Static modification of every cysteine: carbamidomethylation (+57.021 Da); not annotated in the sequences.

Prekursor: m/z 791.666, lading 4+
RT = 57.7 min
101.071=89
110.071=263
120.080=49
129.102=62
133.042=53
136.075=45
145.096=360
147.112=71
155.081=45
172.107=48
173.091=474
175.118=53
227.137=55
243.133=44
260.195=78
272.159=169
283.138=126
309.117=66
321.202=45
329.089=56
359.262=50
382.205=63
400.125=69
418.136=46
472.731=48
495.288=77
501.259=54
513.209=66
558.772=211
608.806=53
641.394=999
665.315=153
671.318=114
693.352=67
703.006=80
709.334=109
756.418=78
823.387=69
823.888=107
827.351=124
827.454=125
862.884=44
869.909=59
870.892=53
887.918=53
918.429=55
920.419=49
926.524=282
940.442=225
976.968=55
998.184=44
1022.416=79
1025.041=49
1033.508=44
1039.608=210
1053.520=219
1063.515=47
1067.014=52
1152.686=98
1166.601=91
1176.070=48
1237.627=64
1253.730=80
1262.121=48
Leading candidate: TAVIDHINHDVSDLDQHTLIVADPGQVIK, secure, 99%
Calculated monoisotopic mass: 3162.6309 Da | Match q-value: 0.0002 | From protein: Dolichyl-diphosphooligosaccharide--protein glycosyltransferase 48 kDa subunit (LOC116293889, A0A6P8HLG9) | Neutral mass: 3162.635 Da
Fragment assignments: 147.112 [y1]; 260.195 [y2]; 359.262 [y3]; 641.394 [y6]; 321.202 [y6++]; 756.418 [y7]; 827.454 [y8]; 926.524 [y9]; 1039.608 [y10]; 1152.686 [y11]; 1253.730 [y12]; 173.091 [b2]; 272.159 [b3]; 501.259 [b9++]; 558.772 [b10++]; 709.334 [b13++]; 823.387 [b15++]; 671.318 [b18+++]; 1262.121 [b23++]; 129.102 [y1-H2O]; 155.081 [b2-H2O]; 145.096 [a2]; 283.138 [int(PGQ)]; 382.205 [int(PGQV)]; 495.288 [int(PGQVI)]; 101.071 [imm. Q]; 110.071 [imm. H]; 823.888 [b15++ 13C]

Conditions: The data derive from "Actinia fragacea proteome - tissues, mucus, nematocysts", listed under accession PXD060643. Material from Actinia fragacea was analysed. Experimental condition: extract: SDT buffer protein extract, trypsin digest. The enzyme used for digestion was trypsin. MS/MS acquired on Q Exactive HF.